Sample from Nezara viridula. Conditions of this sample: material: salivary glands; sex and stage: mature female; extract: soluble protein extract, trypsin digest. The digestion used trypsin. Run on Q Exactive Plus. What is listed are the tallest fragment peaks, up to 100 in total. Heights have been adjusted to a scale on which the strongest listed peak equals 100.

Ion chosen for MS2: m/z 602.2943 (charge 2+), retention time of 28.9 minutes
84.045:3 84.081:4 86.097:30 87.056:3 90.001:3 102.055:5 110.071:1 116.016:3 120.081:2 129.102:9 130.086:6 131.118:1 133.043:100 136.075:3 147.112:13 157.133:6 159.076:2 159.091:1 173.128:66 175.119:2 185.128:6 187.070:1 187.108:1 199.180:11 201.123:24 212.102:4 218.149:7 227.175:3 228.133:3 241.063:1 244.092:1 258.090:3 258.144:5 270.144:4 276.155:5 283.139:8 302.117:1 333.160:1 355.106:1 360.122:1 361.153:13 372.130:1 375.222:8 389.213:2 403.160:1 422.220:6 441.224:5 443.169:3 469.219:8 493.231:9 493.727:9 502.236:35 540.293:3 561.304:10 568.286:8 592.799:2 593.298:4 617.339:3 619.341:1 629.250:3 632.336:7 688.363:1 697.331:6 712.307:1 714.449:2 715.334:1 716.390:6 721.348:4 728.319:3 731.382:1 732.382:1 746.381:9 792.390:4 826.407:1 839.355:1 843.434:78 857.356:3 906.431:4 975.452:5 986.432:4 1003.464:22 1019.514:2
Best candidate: SLC[+57.0215]PNAWVEK
Match probability: 99%
Formula: C53H82N14O16S | Calculated mass: 1202.5754 Da | Error: -1.1 ppm | Explained intensity: 80% | Cleavages seen: 8 of 9 | From protein: Cytochrome c oxidase subunit (NEZAVI_LOCUS7922, A0A9P0MM00) | Measured neutral mass: 1202.574 Da
Fragment ions:
84.045	imm E-H2O
84.081	imm K-NH3
86.097	imm L/I
87.056	imm N
102.055	imm E
129.102	y(1)-H2O
130.086	y(1)-NH3
133.043	imm C(cam)
147.112	y(1)
159.091	imm W
173.128	a(2)
201.123	b(2)
212.102	internal-PN
258.090	internal-C[+57.0215]P
258.144	y(2)-H2O
276.155	y(2)
283.139	internal-PNA
333.160	a(3)
361.153	b(3)
372.130	internal-C[+57.0215]PN
375.222	y(3)
422.220	y(7)++
443.169	internal-C[+57.0215]PNA
469.219	internal-PNAW
493.231	y(8)-H2O++
493.727	y(8)-NH3++
502.236	y(8)++
561.304	y(4)
568.286	internal-PNAWV
632.336	y(5)
697.331	internal-PNAWVE
746.381	y(6)
826.407	y(7)-NH3
843.434	y(7)
986.432	y(8)-NH3
1003.464	y(8)